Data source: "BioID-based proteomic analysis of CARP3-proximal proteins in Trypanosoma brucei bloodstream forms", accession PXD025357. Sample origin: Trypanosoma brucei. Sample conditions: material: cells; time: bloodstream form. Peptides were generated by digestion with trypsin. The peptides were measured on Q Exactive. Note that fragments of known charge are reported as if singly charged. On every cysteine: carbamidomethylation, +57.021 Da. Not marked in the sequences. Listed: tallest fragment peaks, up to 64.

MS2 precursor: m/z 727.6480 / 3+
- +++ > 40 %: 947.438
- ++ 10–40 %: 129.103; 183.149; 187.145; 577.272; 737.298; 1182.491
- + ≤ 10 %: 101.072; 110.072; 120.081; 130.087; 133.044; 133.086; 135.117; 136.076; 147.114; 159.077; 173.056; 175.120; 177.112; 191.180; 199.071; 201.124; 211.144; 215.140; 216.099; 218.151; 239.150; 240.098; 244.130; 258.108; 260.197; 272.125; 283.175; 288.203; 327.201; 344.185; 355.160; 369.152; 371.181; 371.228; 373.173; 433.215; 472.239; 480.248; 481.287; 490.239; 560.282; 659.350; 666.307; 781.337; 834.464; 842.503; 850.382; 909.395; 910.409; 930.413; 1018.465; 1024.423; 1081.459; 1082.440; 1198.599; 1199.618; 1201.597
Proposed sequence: TLEQTSDGDDTAPLCSGGSNR
Confidence: almost certain
PTMs: only the fixed ones
Elemental formula: C84H137N27O39S
Mass error: -3.0 ppm
Explained intensity: 56%
Cleavages seen: 11 of 20
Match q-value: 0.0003
Residues whose order the peaks leave open: T1-L2, T5-T11, G18-N20
Peak identities: immonium Q 101.072, immonium C(cam) 133.044, internal DG 173.056, y1 175.120, internal PL-CO 183.149, a2 187.145, internal PL 211.144, b2 215.140, internal EQ-H2O 240.098, internal EQ 258.108, b3 344.185, y7^2 369.152, y4 433.215, b4 472.239, y5 490.239, y6 577.272, y7 737.298, y8 850.382, y9-NH3 930.413, y9 947.438, y10 1018.465